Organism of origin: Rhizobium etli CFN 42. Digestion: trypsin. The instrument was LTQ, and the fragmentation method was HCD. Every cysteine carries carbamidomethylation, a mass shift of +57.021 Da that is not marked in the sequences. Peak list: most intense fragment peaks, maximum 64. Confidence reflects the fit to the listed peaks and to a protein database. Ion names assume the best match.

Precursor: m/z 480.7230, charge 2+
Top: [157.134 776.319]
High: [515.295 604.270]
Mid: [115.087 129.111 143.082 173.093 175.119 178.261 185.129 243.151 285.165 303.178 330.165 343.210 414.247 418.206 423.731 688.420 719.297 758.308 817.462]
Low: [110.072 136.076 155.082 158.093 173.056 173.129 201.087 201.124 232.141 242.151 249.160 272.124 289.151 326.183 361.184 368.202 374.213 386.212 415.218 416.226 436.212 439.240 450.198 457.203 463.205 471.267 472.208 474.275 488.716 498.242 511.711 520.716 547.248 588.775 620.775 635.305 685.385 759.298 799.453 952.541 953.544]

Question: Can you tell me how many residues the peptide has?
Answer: 10 residues in total.

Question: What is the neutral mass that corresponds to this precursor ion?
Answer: With 1.00728 as the proton mass, (m/z − 1.00728) × 2 = 959.431 Da.

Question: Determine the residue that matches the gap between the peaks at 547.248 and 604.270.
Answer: They sit 57.022 apart, and that matches glycine (G) (residue mass 57.021).

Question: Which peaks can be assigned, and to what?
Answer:
776.319 → y8
157.134 → a2
604.270 → y6
303.178 → y3
185.129 → b2
719.297 → y7
175.119 → y1
418.206 → y4
758.308 → y8-H2O
759.298 → y8-NH3
547.248 → y5
242.151 → b3
232.141 → y2
173.056 → int GN(deam)
158.093 → y1-NH3
472.208 → p-NH3^2

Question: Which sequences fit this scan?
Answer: AIGN(deam)GEDAGR
Match confidence: 99%